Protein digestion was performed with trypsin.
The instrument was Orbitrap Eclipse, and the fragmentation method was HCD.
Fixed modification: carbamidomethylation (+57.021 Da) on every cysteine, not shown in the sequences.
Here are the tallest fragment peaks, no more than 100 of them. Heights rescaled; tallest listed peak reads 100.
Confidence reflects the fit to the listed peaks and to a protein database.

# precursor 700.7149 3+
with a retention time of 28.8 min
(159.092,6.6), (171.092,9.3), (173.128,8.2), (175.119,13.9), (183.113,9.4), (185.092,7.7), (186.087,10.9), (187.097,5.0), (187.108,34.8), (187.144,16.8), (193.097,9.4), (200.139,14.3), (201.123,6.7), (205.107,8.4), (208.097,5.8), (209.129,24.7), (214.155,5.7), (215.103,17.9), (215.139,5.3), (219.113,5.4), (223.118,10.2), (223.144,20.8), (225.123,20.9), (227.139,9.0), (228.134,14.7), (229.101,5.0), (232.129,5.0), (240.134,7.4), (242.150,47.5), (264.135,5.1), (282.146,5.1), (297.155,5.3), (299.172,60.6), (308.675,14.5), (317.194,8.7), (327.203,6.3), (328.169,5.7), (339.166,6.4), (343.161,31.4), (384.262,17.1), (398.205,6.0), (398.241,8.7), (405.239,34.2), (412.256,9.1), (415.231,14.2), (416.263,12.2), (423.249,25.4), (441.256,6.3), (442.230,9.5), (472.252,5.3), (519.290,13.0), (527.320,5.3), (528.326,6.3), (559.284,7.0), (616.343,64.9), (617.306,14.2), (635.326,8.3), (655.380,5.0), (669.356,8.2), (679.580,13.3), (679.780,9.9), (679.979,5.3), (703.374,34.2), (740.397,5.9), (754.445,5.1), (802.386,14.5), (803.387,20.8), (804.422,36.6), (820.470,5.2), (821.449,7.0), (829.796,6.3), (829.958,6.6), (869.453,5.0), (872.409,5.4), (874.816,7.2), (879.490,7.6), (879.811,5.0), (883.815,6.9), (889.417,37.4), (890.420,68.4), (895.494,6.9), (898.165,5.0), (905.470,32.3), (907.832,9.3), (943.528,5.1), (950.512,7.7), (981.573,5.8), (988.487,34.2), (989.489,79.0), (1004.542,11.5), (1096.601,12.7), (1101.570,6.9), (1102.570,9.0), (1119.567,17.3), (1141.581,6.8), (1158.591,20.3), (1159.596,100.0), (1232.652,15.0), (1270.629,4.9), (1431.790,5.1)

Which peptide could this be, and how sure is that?
  DVQVQVAKIDVTTSPSLSGR | 99%

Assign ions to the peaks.
616.343 [y6] | 299.172 [internal-QVA] | 804.422 [y8] | 187.108 [a2] | 703.374 [y7] | 905.470 [y9] | 343.161 [b3] | 215.103 [b2] | 1119.567 [y11] | 1232.652 [y12] | 308.675 [y6^2] | 415.231 [y4-NH3] | 175.119 [y1] | 519.290 [y5] | 1096.601 [b10] | 1004.542 [y10] | 442.230 [b4] | 398.241 [internal-VQVA] | 669.356 [b6] | 879.490 [y17^2] | 821.449 [y16-NH3^2] | 829.958 [y16^2] | 327.203 [internal-VQV] | 740.397 [b7] | 981.573 [b9] | 943.528 [y18^2] | 1431.790 [y14]

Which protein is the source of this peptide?
Thioredoxin-related transmembrane protein 1 (Dmel\CG5554, A0A0B4LHC9), residues 82 to 101.

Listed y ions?
y1, y5, y6, y7, y8, y9, y10, y11, y12, y14, y16, y17 and y18.